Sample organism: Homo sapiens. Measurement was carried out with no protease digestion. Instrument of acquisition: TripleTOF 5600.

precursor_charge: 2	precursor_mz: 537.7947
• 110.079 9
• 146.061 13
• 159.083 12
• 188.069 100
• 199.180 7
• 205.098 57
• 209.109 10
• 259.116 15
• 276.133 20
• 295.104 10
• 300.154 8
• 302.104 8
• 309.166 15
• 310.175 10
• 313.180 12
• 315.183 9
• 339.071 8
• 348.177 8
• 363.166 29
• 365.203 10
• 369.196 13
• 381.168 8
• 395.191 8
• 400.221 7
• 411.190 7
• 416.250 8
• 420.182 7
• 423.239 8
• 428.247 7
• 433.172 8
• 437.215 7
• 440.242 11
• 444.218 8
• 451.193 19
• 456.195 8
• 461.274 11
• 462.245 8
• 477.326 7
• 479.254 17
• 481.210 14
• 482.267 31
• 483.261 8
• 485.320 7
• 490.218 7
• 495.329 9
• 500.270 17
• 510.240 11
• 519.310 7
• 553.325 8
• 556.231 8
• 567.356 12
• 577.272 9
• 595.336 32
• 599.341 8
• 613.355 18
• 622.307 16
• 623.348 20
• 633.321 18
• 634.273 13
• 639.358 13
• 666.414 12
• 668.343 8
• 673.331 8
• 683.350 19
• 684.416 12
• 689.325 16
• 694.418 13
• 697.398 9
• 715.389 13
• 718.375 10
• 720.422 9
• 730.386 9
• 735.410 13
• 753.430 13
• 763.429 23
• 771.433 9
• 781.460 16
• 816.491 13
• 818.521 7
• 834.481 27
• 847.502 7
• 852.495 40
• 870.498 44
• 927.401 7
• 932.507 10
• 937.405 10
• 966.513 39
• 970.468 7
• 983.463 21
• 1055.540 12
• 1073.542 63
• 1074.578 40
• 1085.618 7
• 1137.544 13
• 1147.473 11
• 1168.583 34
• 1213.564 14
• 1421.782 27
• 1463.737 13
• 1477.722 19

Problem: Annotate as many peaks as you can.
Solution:
* 205.098 = y(1)
* 276.133 = y(2)
* 363.166 = y(3)
* 462.245 = y(4)
* 816.491 = y(7)
* 500.270 = b(4)
* 613.355 = b(5)
* 400.221 = b(7)^2+
* 870.498 = b(8)
* 444.218 = y(4)-H2O
* 482.267 = b(4)-H2O
* 595.336 = b(5)-H2O
* 694.418 = b(6)-H2O
* 781.460 = b(7)-H2O
* 852.495 = b(8)-H2O
* 1074.578 = precursor

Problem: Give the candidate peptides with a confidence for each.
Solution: EEKLIVSAW - 90%

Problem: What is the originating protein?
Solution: Protein Hook homolog 1 (HOOK1, Q9UJC3), residues 661 to 669.

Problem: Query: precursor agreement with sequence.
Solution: Expected m/z 537.7951; deviation -0.8 ppm.